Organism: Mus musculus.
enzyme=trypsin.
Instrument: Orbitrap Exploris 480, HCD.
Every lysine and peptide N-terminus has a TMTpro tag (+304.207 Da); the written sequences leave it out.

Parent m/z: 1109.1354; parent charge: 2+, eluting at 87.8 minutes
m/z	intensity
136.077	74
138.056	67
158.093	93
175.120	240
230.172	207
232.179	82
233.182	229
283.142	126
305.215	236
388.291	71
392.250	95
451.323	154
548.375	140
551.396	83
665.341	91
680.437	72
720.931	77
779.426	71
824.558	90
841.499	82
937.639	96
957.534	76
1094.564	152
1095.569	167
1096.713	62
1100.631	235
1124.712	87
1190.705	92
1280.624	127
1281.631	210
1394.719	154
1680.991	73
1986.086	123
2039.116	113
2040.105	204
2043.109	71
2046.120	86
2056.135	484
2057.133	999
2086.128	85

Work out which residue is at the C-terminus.
R, arginine.

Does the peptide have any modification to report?
Nope.

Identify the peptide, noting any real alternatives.
SKLGESQTLQQFSR
Confidence: 99%

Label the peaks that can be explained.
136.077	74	?
138.056	67	?
158.093	93	y1-NH3
175.120	240	y1
230.172	207	?
232.179	82	?
233.182	229	?
283.142	126	?
305.215	236	intact tag
388.291	71	?
392.250	95	b1
451.323	154	?
548.375	140	?
551.396	83	?
665.341	91	y5
680.437	72	?
720.931	77	?
779.426	71	?
824.558	90	b2
841.499	82	?
937.639	96	b3
957.534	76	?
1094.564	152	y9
1095.569	167	y9 iso1
1096.713	62	?
1100.631	235	p-NH3^2
1124.712	87	?
1190.705	92	?
1280.624	127	y11
1281.631	210	?
1394.719	154	?
1680.991	73	b10
1986.086	123	?
2039.116	113	?
2040.105	204	?
2043.109	71	?
2046.120	86	?
2056.135	484	?
2057.133	999	?
2086.128	85	?

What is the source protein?
Spectrin alpha chain, non-erythrocytic 1 (Sptan1, P16546), residues 1545 to 1558.